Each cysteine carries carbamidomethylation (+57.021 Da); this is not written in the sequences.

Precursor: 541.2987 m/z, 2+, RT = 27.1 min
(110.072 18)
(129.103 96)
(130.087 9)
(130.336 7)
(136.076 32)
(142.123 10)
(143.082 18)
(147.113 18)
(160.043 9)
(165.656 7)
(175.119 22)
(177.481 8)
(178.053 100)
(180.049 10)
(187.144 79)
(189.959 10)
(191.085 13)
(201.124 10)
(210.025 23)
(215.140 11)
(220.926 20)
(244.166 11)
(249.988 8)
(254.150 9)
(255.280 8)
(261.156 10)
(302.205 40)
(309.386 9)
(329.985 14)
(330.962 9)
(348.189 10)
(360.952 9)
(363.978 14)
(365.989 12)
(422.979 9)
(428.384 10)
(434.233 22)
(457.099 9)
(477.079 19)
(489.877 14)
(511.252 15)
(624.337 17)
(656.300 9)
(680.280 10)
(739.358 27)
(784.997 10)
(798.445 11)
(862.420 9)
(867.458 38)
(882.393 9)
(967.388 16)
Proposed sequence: TLKDLYSNK (near certain)
PTMs: none; Molecular formula: C48H80N12O16; Theoretical neutral mass: 1080.5815 Da; Precursor error: +1.2 ppm; Matched intensity: 41%; From protein: Cyclic AMP-dependent transcription factor ATF-1 (ATF1, P18846); Protein positions: 261-269; Species: Homo sapiens; Order not shown by the fragments: T1-L2
Marked peaks: 129.103 is y1-H2O; 130.087 is y1-NH3; 136.076 is Y immonium; 147.113 is y1; 187.144 is a2; 215.140 is b2; 261.156 is y2; 348.189 is y3; 434.233 is y7++; 511.252 is y4; 624.337 is y5; 739.358 is y6; 867.458 is y7

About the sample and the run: The sample originates from Homo sapiens. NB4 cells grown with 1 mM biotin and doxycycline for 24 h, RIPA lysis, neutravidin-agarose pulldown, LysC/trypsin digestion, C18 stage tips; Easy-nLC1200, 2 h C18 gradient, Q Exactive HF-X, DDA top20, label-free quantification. Sample details: strain: NB4; material: cells; extract: neutravidin pulldown of biotinylated proteins; method: BioID, label-free DDA, Q Exactive HF-X. Proteins were proteolysed with trypsin. Ions fragmented via HCD.